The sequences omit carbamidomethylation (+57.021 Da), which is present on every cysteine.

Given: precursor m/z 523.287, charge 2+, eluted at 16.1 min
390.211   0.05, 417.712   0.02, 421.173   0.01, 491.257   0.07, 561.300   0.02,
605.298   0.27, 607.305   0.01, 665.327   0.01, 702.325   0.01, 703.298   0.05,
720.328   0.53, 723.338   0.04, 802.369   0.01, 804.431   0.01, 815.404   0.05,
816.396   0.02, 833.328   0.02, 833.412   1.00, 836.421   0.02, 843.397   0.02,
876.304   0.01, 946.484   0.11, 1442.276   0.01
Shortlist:
1) VIIDNTSQR: 99%
Molecular formula: C43H76N14O16 | Backbone bonds with an ion: 6 of 8 | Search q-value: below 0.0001 | Protein match: Zinc finger, SWIM domain protein (Fjoh_4732, A5FAP2) | Protein's organism: Flavobacterium johnsoniae | Precursor neutral mass: 1044.559 Da | Order taken from the database: S7-R9
Peaks accounted for:
390.211 → y3
491.257 → y4
605.298 → y5
702.325 → y6-H2O
703.298 → y6-NH3
720.328 → y6
815.404 → y7-H2O
816.396 → y7-NH3
833.412 → y7
946.484 → y8

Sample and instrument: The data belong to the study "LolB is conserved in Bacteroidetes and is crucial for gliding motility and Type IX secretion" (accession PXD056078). Organism(s): Flavobacterium johnsoniae. Protein digestion was performed with trypsin. The instrument used was timsTOF Pro.